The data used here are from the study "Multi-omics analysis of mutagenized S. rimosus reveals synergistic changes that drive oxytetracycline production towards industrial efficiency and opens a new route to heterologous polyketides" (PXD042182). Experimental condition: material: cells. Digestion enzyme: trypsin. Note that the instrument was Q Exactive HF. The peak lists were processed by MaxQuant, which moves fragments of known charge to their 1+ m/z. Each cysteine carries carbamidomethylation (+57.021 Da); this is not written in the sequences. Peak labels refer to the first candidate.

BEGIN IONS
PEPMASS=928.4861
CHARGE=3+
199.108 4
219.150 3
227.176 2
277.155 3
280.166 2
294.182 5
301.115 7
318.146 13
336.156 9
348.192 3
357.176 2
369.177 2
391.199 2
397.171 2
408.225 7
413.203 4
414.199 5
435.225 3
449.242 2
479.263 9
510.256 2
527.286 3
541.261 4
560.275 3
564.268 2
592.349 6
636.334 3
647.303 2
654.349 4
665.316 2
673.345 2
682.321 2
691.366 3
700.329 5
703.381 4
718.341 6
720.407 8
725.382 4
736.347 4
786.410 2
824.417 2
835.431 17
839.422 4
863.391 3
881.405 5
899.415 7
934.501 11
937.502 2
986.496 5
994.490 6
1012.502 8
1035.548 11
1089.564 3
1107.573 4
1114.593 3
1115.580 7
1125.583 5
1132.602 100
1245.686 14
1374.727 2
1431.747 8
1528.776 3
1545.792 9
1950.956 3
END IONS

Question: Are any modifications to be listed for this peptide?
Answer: No, none to report.

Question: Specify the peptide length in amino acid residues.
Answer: It has 25 residues.

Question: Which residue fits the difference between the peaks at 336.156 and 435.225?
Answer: The two peaks differ by 99.069; this matches valine (V), residue mass 99.068.

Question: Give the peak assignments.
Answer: 294.18 -> y2 +FK, 408.23 -> y3 +N, 479.26 -> y4 +A, 592.35 -> y5 +L, 720.41 -> y6 +Q, 835.43 -> y7 +D, 934.50 -> y8 +V, 1035.55 -> y9 +T, 1132.60 -> y10 +P, 1245.69 -> y11 +L, 1374.73 -> y12 +E, 1431.75 -> y13 +G, 1545.79 -> y14 +N, 336.16 -> b3 +STF, 435.23 -> b4 +V, 564.27 -> b5 +E, 665.32 -> b6 +T, 736.35 -> b7 +A, 899.42 -> b8 +Y, 1012.50 -> b9 +L, 1125.58 -> b10 +L, 277.16 -> y2-NH3, 391.20 -> y3-NH3, 703.38 -> y6-NH3, 1114.59 -> y10-H2O, 1115.58 -> y10-NH3, 1528.78 -> y14-NH3, 318.15 -> b3-H2O, 647.30 -> b6-H2O, 718.34 -> b7-H2O, 881.41 -> b8-H2O, 994.49 -> b9-H2O, 1107.57 -> b10-H2O, 199.11 -> int. PT, 227.18 -> int. LL, 301.12 -> int. NGE, 348.19 -> int. TFV, 357.18 -> int. DQL, 413.20 -> int. PTVD, 414.20 -> int. INGE, 449.24 -> int. TAYL, 541.26 -> int. PTVDQ, 654.35 -> int. PTVDQL

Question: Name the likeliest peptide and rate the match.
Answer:
1. STFVETAYLLINGELPTVDQLANFK (confidence 0.99)

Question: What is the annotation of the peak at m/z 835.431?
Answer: Assignment for m/z 835.431: y7, i.e. the last 7 residues (DQLANFK), charge 1+.